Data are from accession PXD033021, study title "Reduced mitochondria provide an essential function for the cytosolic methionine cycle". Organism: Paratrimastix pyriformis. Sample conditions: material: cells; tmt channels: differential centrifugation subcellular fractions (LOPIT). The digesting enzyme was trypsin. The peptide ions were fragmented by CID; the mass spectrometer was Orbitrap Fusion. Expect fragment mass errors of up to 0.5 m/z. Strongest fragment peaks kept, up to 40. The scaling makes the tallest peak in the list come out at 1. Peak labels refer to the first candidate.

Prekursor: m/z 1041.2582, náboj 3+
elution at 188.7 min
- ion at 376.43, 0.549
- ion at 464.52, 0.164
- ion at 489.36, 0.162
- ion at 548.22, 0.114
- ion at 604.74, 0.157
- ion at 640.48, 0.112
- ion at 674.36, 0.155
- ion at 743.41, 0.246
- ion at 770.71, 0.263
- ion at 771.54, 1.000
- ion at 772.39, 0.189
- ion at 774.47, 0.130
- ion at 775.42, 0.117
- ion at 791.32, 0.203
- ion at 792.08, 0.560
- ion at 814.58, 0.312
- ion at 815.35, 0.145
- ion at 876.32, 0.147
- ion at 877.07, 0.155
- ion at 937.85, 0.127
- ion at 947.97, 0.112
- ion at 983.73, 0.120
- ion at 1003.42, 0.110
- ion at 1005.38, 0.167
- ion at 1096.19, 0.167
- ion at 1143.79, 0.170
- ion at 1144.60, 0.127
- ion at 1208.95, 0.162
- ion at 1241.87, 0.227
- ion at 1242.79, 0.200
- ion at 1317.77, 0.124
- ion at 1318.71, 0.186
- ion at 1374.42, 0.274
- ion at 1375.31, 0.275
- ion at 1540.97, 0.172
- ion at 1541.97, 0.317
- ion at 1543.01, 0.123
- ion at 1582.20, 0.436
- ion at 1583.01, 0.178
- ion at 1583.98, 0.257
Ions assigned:
376.43 → y(1)
489.36 → y(2)
640.48 → b(11)(2+)
674.36 → y(4)
814.58 → b(6)
1005.38 → y(16)-H2O(2+) or b(18)(2+)
1208.95 → b(10)
1241.87 → y(8)
1242.79 → y(8) iso1
1540.97 → b(13)
1582.20 → y(12)
1583.01 → y(12) iso1
Sequence: (+229.16)-VVAMIAPAILANFPGSVEQFYNALK(+229.16) [90%]
Formula: C141[13C]8H235N31[15N]2O37S
Precursor error: +2.4 ppm
Cleavages seen: 8 of 24
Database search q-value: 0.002
Order not shown by the fragments: V1-A6, P7-L10, N12-F13, P14-V17, E18-Y21, N22-A23